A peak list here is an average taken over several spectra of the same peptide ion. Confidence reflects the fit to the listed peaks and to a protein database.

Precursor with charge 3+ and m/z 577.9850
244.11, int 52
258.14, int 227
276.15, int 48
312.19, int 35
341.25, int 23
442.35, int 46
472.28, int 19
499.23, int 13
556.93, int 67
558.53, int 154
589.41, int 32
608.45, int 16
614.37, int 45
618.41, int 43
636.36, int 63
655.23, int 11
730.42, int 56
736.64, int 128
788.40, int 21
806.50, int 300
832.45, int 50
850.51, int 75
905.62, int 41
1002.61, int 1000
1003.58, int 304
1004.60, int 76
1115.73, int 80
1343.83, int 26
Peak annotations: 244.11 b(2)-17; 558.53 y(11)^2; 589.41 a(6); 730.42 b(7); 736.64 y(15)^2; 788.40 y(8)-18; 806.50 y(8); 905.62 y(9); 1002.61 y(10); 1003.58 y(10) M+1; 1115.73 y(11); 1343.83 y(13)
Peptide: LM[Oxidation]GAEVIPVHSGSATL[Label:13C(6)]K, probability 0.90
Mods: oxidation on M2 and a heavy SILAC label on L16
Protein's organism: Escherichia coli
Order taken from the database: L1-M2, G3-A4, E5-V6, H10-K17

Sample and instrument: The biological material was derived from Escherichia coli. The experiment used HCD for fragmentation. The fragment scans are low resolution (about ±0.5 m/z).